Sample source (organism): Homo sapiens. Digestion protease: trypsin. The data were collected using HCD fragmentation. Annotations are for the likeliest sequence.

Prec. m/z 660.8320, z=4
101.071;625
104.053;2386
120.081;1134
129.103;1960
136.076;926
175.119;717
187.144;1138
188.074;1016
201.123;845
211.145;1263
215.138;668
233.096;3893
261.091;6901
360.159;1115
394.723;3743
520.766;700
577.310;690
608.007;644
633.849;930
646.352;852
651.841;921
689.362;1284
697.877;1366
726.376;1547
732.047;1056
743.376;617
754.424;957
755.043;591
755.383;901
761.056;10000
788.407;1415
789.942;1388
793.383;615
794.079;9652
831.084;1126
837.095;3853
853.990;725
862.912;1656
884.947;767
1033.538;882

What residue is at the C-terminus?
R (arginine).

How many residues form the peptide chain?
22 residues in total.

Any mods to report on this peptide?
No, nothing to report.

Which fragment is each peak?
y1 +R 175.119 | y6^2 394.723 | y8^2 +HD 520.766 | y9^2 +L 577.310 | y10^2 +L 633.849 | y11^2 +Q 697.877 | y12^2 +L 754.424 | y13^2 +A 789.942 | y14^2 +K 853.990 | y15^3 +D 608.007 | y16^3 +D 646.352 | y17^2 +E 1033.538 | y17^3 689.362 | y18^3 +Q 732.047 | y19^3 +S 761.056 | y20^3 +V 794.079 | y21^3 +E 837.095 | b2 +ME 261.091 | b3 +V 360.159 | a2 233.096 | immonium Q 101.071 | immonium M 104.053

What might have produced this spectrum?
MEVSQEDDKALQLLHDIREQSR
Estimated probability: 99%

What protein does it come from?
Citron Rho-interacting kinase (CIT, O14578), residues 526 to 547.

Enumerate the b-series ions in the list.
b2 and b3.

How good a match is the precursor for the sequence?
The calculated m/z equals 660.8316; accordingly, the error equals +0.6 ppm.

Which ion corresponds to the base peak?
Peak at m/z 761.056, assigned y19^3: the last 19 residues (SQEDDKALQLLHDIREQSR), charge 3+.